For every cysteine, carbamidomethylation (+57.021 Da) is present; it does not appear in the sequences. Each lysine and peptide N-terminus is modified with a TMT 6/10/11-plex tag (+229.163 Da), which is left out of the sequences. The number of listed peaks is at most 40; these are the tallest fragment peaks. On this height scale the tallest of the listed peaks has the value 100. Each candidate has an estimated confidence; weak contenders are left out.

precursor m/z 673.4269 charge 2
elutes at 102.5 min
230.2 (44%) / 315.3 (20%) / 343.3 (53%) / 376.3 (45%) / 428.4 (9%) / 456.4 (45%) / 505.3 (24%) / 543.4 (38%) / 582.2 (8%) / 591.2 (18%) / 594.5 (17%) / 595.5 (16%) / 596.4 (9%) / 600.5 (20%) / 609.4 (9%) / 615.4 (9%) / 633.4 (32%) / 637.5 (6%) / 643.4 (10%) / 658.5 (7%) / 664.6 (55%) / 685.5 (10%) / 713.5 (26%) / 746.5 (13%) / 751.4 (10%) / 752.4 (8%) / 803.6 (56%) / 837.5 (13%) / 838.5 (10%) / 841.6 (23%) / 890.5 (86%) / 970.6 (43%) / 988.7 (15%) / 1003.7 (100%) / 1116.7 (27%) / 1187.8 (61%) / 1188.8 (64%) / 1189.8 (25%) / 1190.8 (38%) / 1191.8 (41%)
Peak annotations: y1 376.3; y2 505.3; y3 633.4; y4 746.5; y5 803.6; y6 890.5; y7 1003.7; b1 343.3; b2 456.4; b3 543.4; b4 600.5; b5 713.5; b6 841.6; b7 970.6; y3-H2O 615.4; a1 315.3; a2 428.4; p-H2O++ 664.6
Hits: {"LLSGLQEK": 0.99}
Modifications: only the fixed ones | Elemental formula: C55[13C]8H110N12[15N]2O17 | Calculated monoisotopic mass: 1344.8382 Da | Precursor error: +0.7 ppm | Explained intensity: 60% | Cleavages seen: 7 of 7 | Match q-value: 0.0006 | Protein match: Symplekin (SYMPK, Q92797) | Residues: 649-656 | Precursor neutral mass: 1344.839 Da | Stretches of unproven order: none

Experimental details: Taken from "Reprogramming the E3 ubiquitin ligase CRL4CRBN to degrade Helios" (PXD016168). Sample organism: Homo sapiens. Sample conditions: run type: fraction series; strain: Jurkat; material: cells; health: T-cell acute lymphoblastic leukemia cell line; time: 4 hours; tmt channels: vehicle (DMSO) x3, ALV1 1 µM, ALV2 1 µM; fraction: 8. Digestion protease: trypsin. For these measurements the instrument was Orbitrap Fusion Lumos and fragmentation was done by CID. Fragments were measured at unit resolution, so match them within 0.5 m/z.